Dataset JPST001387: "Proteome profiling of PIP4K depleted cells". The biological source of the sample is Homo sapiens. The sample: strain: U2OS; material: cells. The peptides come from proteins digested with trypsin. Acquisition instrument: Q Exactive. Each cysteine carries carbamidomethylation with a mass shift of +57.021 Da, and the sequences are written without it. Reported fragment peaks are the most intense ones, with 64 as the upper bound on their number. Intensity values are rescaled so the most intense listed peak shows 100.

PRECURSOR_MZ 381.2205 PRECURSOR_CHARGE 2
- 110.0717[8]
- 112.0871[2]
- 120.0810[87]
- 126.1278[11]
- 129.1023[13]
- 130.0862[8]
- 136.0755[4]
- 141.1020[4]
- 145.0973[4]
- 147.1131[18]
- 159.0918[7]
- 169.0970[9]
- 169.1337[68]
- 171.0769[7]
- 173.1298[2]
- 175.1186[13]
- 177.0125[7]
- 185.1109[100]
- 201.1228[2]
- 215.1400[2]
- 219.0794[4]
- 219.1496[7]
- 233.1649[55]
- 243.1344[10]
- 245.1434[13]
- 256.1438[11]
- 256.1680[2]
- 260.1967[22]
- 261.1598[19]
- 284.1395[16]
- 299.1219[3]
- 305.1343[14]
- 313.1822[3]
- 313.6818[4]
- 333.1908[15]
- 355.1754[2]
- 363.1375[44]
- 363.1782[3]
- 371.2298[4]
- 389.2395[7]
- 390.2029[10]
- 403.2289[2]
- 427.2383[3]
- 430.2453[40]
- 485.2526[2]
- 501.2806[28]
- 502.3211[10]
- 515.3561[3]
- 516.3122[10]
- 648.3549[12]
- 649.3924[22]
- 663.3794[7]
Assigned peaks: y1 = 175.12 | y4 = 430.25 | y5 = 501.28 | y6 = 648.35 | b2 = 261.16 | b4 = 403.23 | a2 = 233.16 | immonium R-NH3 = 112.09 | immonium F = 120.08
Leading candidate: LFAAPSR (confidence 0.95)
Mods: none
Elemental formula: C35H56N10O9
Share of listed intensity explained: 33%
Bonds covered: 5 of 6
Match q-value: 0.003
Residues whose order the peaks leave open: P5-S6